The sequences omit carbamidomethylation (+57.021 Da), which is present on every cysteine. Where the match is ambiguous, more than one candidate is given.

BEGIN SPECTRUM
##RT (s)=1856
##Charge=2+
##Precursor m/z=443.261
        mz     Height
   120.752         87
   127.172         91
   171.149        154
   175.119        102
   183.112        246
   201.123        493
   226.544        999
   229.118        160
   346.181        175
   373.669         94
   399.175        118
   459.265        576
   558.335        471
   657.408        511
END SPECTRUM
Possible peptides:
* EVVVLNGR (prob. 0.99)
PTMs: none; Calculated monoisotopic mass: 884.5080 Da; Matched intensity: 58%; Cleavages seen: 5 of 7; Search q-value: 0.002; Measured neutral mass: 884.507 Da; Stretches of unproven order: E1-V2, N6-G7
Assigned peaks:
y1: 175.119
y3: 346.181
y4: 459.265
y5: 558.335
y6: 657.408
b2: 229.118
a2: 201.123

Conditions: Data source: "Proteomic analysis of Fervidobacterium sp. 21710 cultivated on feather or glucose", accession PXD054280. The sample: organism: Fervidobacterium sp; strain: DSM 21710; genome: CP126500. enzyme=trypsin. The instrument was Orbitrap Exploris 480.